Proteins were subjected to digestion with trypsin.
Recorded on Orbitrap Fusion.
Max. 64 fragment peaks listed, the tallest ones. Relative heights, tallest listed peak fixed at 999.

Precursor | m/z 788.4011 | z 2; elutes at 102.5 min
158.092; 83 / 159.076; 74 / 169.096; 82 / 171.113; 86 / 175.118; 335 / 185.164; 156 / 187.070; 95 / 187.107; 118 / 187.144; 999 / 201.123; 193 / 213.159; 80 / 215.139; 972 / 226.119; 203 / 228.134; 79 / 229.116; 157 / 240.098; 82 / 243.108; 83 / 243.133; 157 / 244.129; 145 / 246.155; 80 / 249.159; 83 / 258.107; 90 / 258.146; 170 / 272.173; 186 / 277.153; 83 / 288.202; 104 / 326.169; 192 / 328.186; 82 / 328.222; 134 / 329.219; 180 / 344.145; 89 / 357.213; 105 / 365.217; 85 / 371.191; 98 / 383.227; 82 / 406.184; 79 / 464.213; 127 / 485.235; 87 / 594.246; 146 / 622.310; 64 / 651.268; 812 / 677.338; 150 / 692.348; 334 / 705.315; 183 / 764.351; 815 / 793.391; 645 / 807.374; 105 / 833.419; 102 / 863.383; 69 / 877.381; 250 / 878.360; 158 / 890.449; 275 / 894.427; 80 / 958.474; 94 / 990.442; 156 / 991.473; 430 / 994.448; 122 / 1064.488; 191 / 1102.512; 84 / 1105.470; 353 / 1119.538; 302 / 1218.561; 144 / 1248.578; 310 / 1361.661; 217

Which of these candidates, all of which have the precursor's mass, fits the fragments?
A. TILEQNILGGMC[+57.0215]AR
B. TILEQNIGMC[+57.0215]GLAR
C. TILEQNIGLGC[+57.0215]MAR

TILEQNILGGMC[+57.0215]AR, labeled A. Matched b and y ion counts: 12 for A, 9 for B and 10 for C.

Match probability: 99%
Peak identities: y1 = 175.12, y2 = 246.16, y3 = 406.18, y5 = 594.25, y6 = 651.27, y7 = 764.35, y9 = 991.47, y10 = 1119.54, y11 = 1248.58, y12 = 1361.66, b2 = 215.14, b3 = 328.22, y1-NH3 = 158.09, y10-NH3 = 1102.51, a2 = 187.14, LG internal = 171.11, NI internal = 228.13, EQ-H2O internal = 240.10, QN internal = 243.11, LE internal = 243.13, EQ internal = 258.11, LEQ internal = 371.19, LEQN internal = 485.24